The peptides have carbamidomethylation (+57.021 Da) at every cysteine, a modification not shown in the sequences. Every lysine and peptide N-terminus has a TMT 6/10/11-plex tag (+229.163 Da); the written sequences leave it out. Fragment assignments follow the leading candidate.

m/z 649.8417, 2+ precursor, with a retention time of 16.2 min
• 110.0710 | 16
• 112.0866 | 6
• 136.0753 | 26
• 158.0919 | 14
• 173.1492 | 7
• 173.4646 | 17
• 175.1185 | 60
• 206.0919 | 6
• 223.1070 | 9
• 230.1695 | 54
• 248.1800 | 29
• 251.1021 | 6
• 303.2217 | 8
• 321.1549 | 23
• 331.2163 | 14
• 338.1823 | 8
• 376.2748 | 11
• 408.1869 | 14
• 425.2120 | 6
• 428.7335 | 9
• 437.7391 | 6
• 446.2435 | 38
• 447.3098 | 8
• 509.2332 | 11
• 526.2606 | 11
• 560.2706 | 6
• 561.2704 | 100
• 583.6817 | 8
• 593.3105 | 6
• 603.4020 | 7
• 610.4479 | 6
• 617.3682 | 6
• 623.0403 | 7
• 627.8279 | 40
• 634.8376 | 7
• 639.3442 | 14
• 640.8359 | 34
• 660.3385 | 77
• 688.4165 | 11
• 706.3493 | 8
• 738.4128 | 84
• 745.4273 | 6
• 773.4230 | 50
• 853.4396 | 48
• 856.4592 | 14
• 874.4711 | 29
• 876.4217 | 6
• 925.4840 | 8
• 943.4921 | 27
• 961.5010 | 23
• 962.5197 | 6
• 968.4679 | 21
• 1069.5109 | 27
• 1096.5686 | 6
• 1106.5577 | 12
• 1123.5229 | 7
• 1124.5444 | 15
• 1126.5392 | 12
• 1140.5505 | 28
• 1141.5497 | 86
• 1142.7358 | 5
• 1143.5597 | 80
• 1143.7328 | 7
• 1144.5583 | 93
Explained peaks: y1 (175.1185); y2 (338.1823); y3 (425.2120); y4 (526.2606); y5 (639.3442); y6 (738.4128); y7 (853.4396); y8 (968.4679); b1 (331.2163); b2 (446.2435); b3 (561.2704); b4 (660.3385); b5 (773.4230); b6 (874.4711); b7 (961.5010); y1-NH3 (158.0919); y2-NH3 (321.1549); y3-NH3 (408.1869); y4-NH3 (509.2332); b6-H2O (856.4592); b7-H2O (943.4921); b8-H2O (1106.5577); a1 (303.2217); a5 (745.4273); p-H2O^2 (640.8359); internal-SY-CO (223.1070); internal-SY (251.1021); imm R-NH3 (112.0866); imm Y (136.0753); cleaved tag (230.1695)
Best candidate: TDDVITSYR (99%)
Theoretical neutral mass: 1297.6717 Da
Precursor error: -2.2 ppm
Intensity explained: 58%
Precursor neutral mass: 1297.669 Da

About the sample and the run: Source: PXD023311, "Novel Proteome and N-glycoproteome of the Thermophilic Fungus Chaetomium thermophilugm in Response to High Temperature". The sample analysed here came from Thermochaetoides thermophila. Experimental condition: strain: CGMCC 3.17990; material: mycelium; medium: CCM medium; time: 3 days growth; temperature: 30, 50 and 55 °C mixed in one TMT set; fraction: 8. enzyme=trypsin. Peptides were fragmented with HCD and the spectra were recorded on Q Exactive Plus.